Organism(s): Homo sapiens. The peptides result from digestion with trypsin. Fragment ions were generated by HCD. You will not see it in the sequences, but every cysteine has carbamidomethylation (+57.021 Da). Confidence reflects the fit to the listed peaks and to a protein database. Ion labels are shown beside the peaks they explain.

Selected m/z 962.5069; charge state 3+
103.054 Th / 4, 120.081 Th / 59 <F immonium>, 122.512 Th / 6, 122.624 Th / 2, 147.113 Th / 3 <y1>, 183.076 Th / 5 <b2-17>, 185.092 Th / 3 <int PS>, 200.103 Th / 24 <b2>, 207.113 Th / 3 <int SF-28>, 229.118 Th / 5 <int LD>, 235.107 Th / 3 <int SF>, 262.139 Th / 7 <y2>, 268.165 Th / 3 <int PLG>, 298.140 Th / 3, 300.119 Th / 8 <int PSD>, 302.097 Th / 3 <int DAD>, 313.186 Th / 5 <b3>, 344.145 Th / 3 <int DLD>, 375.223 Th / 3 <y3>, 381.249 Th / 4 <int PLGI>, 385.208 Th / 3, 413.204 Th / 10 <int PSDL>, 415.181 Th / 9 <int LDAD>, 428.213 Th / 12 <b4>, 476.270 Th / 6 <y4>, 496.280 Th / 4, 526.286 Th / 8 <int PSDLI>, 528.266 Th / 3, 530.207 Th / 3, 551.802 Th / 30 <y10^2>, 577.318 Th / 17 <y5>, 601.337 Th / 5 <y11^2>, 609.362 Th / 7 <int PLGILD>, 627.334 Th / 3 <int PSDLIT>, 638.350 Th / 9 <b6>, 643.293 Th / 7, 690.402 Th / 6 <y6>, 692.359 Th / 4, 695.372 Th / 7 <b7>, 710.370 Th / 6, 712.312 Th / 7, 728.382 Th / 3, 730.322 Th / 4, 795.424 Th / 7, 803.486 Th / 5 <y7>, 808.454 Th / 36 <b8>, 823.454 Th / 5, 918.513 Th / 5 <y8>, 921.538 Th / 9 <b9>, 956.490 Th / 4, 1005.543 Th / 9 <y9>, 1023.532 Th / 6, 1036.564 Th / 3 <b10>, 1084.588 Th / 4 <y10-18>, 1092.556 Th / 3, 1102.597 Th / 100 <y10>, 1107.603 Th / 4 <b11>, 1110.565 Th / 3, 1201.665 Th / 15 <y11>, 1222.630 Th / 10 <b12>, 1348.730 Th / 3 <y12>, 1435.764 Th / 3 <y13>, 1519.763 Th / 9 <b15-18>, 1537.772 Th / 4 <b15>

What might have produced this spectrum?
AQLDPLGILDADLDSFVPSDLITTIDK [very strong]

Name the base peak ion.
Peak m/z 1102.597 -> y10: the last 10 residues (PSDLITTIDK), charge 1+.

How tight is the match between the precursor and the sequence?
From the calculated m/z, 962.5059, an error of +1.1 ppm follows.

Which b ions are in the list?
b2, b3, b4, b6, b7, b8, b9, b10, b11, b12 and b15.

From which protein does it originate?
2-oxoglutarate dehydrogenase-like, mitochondrial (OGDHL, Q9ULD0), residues 132 to 158.